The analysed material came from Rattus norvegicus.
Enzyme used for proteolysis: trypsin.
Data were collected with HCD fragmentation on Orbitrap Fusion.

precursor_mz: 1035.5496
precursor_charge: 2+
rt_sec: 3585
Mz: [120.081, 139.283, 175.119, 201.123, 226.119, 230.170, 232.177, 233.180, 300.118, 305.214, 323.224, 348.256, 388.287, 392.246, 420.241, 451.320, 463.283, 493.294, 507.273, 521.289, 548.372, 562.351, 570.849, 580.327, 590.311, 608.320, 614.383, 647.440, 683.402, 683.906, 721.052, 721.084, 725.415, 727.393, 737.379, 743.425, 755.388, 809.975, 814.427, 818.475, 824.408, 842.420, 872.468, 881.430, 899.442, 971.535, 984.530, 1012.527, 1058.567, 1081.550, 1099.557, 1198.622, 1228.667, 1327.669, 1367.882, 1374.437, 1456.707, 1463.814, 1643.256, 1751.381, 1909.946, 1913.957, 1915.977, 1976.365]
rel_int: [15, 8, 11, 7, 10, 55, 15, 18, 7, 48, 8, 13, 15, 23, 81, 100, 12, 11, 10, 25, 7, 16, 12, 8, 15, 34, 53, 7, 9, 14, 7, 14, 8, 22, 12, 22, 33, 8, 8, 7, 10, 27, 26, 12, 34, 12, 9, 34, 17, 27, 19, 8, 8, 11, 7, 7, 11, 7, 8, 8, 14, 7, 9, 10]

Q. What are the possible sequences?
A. [+304.2071]-DTSFSGLSVEEYK[+304.2071] (99%)

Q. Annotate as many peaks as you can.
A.
120.081 → F immonium
201.123 → internal LS
305.214 → cleaved tag
392.246 → a1
420.241 → b1
451.320 → y1
493.294 → a2
521.289 → b2
580.327 → a3
590.311 → b3-H2O
608.320 → b3
614.383 → y2
725.415 → y3-H2O
727.393 → a4
737.379 → b4-H2O
743.425 → y3
755.388 → b4
814.427 → a5
824.408 → b5-H2O
842.420 → b5
872.468 → y4
881.430 → b6-H2O
899.442 → b6
971.535 → y5
984.530 → a7
1012.527 → b7
1058.567 → y6
1081.550 → b8-H2O
1099.557 → b8
1198.622 → b9
1228.667 → y8
1327.669 → b10
1456.707 → b11

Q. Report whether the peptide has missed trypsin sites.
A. Count: 0.